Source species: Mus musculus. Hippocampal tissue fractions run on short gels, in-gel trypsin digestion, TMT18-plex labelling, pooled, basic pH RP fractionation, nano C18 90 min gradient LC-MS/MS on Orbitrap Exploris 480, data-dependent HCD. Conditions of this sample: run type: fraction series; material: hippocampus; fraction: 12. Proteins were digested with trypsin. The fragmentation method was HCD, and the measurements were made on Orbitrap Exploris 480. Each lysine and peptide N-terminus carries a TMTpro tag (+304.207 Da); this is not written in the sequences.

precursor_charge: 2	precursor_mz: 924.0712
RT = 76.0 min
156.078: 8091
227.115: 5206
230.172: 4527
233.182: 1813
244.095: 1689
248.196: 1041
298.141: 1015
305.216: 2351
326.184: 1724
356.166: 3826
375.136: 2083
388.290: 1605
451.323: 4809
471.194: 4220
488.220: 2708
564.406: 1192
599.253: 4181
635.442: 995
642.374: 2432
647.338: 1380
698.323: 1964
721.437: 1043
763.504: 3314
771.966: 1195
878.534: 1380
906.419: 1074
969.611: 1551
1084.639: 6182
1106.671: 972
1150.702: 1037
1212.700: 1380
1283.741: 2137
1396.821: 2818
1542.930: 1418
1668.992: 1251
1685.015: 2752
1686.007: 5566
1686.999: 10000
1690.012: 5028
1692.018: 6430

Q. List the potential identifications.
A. TMKDQALK
Confidence in the match: very high

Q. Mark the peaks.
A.
| m/z | ion |
|---|---|
| 305.22 | cleaved tag |
| 451.32 | y(1) |
| 564.41 | y(2) |
| 635.44 | y(3) |
| 642.37 | b(6)^2 |
| 721.44 | y(7)^2 |
| 763.50 | y(4) |
| 878.53 | y(5) |
| 969.61 | b(3) |
| 1084.64 | b(4) |
| 1212.70 | b(5) |
| 1283.74 | b(6) |
| 1396.82 | b(7) |

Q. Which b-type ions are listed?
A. b3, b4, b5, b6 and b7.

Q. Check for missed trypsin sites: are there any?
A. Cleavage did not occur after K3; the total is 1.